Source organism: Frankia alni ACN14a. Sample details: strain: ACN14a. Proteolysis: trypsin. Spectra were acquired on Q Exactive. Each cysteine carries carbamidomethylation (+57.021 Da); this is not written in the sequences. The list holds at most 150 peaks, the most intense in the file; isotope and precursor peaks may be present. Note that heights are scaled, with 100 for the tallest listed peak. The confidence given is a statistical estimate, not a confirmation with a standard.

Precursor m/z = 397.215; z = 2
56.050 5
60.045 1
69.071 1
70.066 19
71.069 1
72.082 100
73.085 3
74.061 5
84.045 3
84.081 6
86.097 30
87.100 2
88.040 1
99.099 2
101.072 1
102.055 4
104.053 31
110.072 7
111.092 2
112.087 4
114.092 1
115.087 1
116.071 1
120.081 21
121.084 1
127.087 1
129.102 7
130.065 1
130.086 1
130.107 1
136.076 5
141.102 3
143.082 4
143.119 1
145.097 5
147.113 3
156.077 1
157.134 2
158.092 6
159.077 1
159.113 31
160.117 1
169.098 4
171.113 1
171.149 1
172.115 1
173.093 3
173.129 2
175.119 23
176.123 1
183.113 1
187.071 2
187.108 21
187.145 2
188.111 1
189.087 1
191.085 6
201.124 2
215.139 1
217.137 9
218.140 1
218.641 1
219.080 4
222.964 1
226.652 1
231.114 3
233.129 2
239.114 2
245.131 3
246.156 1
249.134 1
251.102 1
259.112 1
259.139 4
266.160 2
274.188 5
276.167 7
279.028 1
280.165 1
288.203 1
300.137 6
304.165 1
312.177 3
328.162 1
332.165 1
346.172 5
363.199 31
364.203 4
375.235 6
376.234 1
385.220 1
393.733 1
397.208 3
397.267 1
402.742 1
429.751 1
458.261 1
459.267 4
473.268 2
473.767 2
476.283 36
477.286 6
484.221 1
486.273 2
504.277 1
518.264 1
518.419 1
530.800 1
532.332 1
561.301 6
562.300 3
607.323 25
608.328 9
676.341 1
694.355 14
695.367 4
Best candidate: VSMISTR
Estimated probability: 0.99
Chemical formula: C32H60N10O11S | Theoretical neutral mass: 792.4164 Da | Share of listed intensity explained: 69% | Bond coverage: 6 of 6 | Order not shown by the fragments: none
Fragment annotation:
ion	m/z
imm. S	60.045
imm. V	72.082
imm. V isotope	73.085
imm. T	74.061
imm. L/I	86.097
imm. L/I isotope	87.100
imm. M	104.053
imm. R-NH3	112.087
y1-NH3	158.092
a2	159.113
a2 isotope	160.117
b2-H2O	169.098
IS-CO internal	173.129
y1	175.119
y1 isotope	176.123
IS-H2O internal	183.113
b2	187.108
b2 isotope	188.111
ST internal	189.087
SM-CO internal	191.085
IS internal	201.124
MI-CO internal	217.137
MI-CO internal isotope	218.140
SM internal	219.080
MI internal	245.131
y2-NH3	259.139
y2	276.167
b3-H2O	300.137
y5++	304.165
SMI internal	332.165
y3-NH3	346.172
y3	363.199
y3 isotope	364.203
y4	476.283
y4 isotope	477.286
b5	518.264
y5	607.323
y5 isotope	608.328
y6-H2O	676.341
y6	694.355